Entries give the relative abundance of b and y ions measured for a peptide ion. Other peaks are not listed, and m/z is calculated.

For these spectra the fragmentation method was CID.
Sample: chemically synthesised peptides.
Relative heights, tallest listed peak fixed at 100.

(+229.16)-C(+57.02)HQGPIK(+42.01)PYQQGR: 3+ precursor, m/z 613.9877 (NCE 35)
328.163 6 b3 2+
356.674 13 b4 2+
360.199 3 y3
374.690 11 y6 2+
390.201 2 b1
405.200 4 b5 2+
459.743 10 y7 2+
461.742 23 b6 2+
488.258 7 y4
516.285 1 y8 2+
527.260 20 b2
546.795 59 b7 2+
564.812 11 y9 2+
593.322 10 y10 2+
595.321 2 b8 2+
651.321 5 y5
655.318 10 b3
657.352 5 y11 2+
676.853 2 b9 2+
712.340 14 b4
740.882 3 b10 2+
748.374 100 y6
804.911 2 b11 2+
833.422 2 b12 2+
918.479 14 y7
922.477 7 b6
1031.563 2 y8
1092.582 5 b7
1128.616 2 y9
1185.637 2 y10

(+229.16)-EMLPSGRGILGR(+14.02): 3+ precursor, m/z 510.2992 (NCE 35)
189.135 9 y1
246.156 9 y2
343.227 2 y6 2+
359.213 41 b1
371.738 5 y7 2+
415.254 5 y8 2+
463.780 28 y9 2+
472.324 8 y4
490.253 53 b2
500.776 52 b7 2+
520.322 11 y10 2+
529.346 71 y5
585.829 82 b9 2+
603.337 100 b3
642.371 12 b10 2+
670.882 62 b11 2+
700.390 3 b4
787.422 11 b5
844.444 5 b6
926.553 2 y9
1000.545 1 b7

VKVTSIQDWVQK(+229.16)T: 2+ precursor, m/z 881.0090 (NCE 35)
428.287 15 b4
477.323 10 y2
515.319 16 b5
529.287 1 b9 2+
567.311 1 y7 2+
605.382 17 y3
628.403 12 b6
642.851 1 b11 2+
704.450 11 y4
756.461 13 b7
767.427 2 y11 2+
821.480 100 b12 2+
831.475 8 y12 2+
871.488 35 b8
890.530 38 y5
1005.557 13 y6
1057.568 10 b9
1133.615 16 y7
1156.636 13 b10
1246.699 7 y8
1284.695 6 b11
1333.731 18 y9
1434.779 5 y10
1533.847 2 y11

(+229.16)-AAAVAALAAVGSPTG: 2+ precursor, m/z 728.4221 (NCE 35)
274.140 41 y3
301.207 5 b1
361.172 7 y4
372.244 5 b2
418.193 25 y5
443.282 3 b3
517.262 22 y6
542.350 10 b4
588.299 14 y7
613.387 8 b5
659.336 12 y8
684.424 16 b6
772.420 4 y9
797.508 17 b7
843.457 2 y10
868.545 24 b8
914.494 3 y11
939.582 48 b9
1013.563 3 y12
1038.651 100 b10
1084.600 7 y13
1095.672 32 b11
1155.637 4 y14
1182.704 89 b12

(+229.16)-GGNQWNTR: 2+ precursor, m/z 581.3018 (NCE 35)
175.119 23 y1
276.167 11 y2
287.192 11 b1
288.648 3 y4 2+
344.213 11 b2
390.210 12 y3
458.256 47 b3
576.289 9 y4
586.315 83 b4
704.347 18 y5
772.394 100 b5
818.390 11 y6
875.412 20 y7
886.437 88 b6
987.485 48 b7

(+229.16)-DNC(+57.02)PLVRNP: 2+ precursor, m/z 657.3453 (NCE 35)
230.114 6 y2
345.197 33 b1
386.215 6 y3
459.240 7 b2
485.283 5 y4
542.792 100 b7 2+
598.367 8 y5
599.814 93 b8 2+
619.271 34 b3
695.420 15 y6
716.323 2 b4
829.408 25 b5
855.451 9 y7
928.476 26 b6
969.493 36 y8
1084.577 6 b7
1198.620 2 b8

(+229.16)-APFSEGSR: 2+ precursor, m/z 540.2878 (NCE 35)
175.119 7 y1
262.151 1 y2
301.207 48 b1
319.172 41 y3
390.188 3 y7 2+
398.260 2 b2
448.215 2 y4
535.247 2 y5
545.328 8 b3
632.361 14 b4
682.315 3 y6
761.403 60 b5
779.368 100 y7
818.425 10 b6
905.457 16 b7

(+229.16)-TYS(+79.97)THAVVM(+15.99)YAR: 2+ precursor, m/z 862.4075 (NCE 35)
246.156 2 y2
331.218 21 b1
377.699 18 y6 2+
409.219 8 y3
413.218 2 y7 2+
481.747 3 y8 2+
485.715 5 b6 2+
494.281 32 b2
532.271 2 y9 2+
556.255 29 y4
584.784 33 b8 2+
615.771 11 y10 2+
655.323 45 y5
658.301 8 b9 2+
661.280 7 b3
697.302 5 y11 2+
739.833 12 b10 2+
754.392 32 y6
762.327 24 b4
775.352 44 b11 2+
825.429 33 y7
899.386 20 b5
962.488 40 y8
970.423 27 b6
1063.535 100 y9
1069.492 42 b7
1168.560 28 b8
1230.534 12 y10
1315.595 4 b9
1393.597 6 y11
1478.659 7 b10
1549.696 18 b11

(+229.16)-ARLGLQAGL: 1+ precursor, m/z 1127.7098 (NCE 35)
457.308 37 b2
501.303 2 y5
570.393 10 b3
627.414 14 b4
671.409 8 y7
740.498 45 b5
827.510 24 y8
868.557 61 b6
939.594 37 b7
996.615 100 b8

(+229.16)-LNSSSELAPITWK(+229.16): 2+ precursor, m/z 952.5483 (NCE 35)
343.254 6 b1
376.276 17 y1
457.297 8 b2
544.329 8 b3
562.355 18 y2
631.361 8 b4
663.403 30 y3
718.393 9 b5
776.487 3 y4
847.436 43 b6
873.540 100 y5
944.577 24 y6
960.520 26 b7
1031.557 87 b8
1057.661 20 y7
1128.610 3 b9
1186.703 7 y8
1241.694 14 b10
1273.735 10 y9
1342.742 9 b11
1360.767 8 y10
1447.799 6 y11
1528.821 6 b12
1561.842 12 y12

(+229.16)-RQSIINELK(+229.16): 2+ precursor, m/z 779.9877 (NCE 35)
376.276 84 y1
386.271 35 b1
414.269 2 b5 2+
471.290 7 b6 2+
489.360 100 y2
514.330 8 b2
523.326 2 y7 2+
535.811 21 b7 2+
587.356 5 y8 2+
592.353 14 b8 2+
601.362 23 b3
618.402 24 y3
714.446 24 b4
732.445 59 y4
827.530 26 b5
845.529 40 y5
941.573 27 b6
958.613 15 y6
1045.646 26 y7
1070.616 97 b7
1173.704 61 y8
1183.700 56 b8

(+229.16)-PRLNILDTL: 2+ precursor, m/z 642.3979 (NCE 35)
233.150 2 y2
355.729 5 b4 2+
412.271 8 b5 2+
468.813 16 b6 2+
479.290 2 y8 2+
483.324 1 b2
526.327 100 b7 2+
576.851 34 b8 2+
710.451 3 b4
823.535 7 b5
936.619 8 b6
1051.646 8 b7